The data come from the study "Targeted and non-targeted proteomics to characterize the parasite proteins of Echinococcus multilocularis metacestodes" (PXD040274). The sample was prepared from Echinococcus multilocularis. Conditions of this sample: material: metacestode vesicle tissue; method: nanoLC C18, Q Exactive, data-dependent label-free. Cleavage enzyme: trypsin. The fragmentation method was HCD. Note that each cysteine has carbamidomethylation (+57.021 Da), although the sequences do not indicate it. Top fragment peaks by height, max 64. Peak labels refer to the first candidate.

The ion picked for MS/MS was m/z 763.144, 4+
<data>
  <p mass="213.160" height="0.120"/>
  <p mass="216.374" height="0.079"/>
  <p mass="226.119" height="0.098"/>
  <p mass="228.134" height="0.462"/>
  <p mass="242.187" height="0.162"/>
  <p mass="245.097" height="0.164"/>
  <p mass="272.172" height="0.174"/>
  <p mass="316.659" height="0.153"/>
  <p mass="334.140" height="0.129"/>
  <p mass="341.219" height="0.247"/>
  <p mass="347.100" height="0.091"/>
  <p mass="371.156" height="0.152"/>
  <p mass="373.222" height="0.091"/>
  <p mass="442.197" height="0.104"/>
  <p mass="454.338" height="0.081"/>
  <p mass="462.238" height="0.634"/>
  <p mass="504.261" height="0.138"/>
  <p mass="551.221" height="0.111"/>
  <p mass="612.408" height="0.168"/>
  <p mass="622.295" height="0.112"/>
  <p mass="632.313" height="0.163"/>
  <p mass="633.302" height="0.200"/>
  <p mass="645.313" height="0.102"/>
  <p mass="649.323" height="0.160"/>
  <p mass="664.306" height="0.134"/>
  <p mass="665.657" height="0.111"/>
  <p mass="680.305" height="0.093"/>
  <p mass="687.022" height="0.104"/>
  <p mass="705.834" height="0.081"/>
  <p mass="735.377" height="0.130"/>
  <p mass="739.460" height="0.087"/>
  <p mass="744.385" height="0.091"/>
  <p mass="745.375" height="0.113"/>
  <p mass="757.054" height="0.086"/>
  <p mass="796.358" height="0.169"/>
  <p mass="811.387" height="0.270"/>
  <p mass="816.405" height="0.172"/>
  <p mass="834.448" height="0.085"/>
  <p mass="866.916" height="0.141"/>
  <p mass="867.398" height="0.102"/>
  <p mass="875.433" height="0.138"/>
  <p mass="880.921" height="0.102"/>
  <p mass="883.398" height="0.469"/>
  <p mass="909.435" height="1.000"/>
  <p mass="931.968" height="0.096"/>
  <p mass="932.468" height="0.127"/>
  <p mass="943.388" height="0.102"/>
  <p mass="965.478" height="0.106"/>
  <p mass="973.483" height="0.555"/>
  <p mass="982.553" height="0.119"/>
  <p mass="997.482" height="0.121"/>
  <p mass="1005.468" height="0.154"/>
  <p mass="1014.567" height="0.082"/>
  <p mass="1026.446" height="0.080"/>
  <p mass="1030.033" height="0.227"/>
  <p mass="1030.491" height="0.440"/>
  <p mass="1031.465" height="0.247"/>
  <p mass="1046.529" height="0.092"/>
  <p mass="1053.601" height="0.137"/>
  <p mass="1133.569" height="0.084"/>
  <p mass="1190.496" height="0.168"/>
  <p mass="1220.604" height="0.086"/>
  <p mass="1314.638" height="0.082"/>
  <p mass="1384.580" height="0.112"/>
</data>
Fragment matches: 462.24 (y4) | 875.43 (y15++) | 973.48 (y27+++) | 454.34 (b4) | 612.41 (b6) | 982.55 (b10) | 1053.60 (b11) | 866.92 (y15-NH3++)
Candidate sequences:
  KVIISAPSADAPM[Oxidation]FVVGVNHEKYDPSMK isolated at M+3 (90%)
Molecular formula: C136H216N34O41S2 | Bond coverage: 7 of 27 | Order taken from the database: V2-I4, S5-A6, P7-D10, P12-M13, F14-D24, P25-K28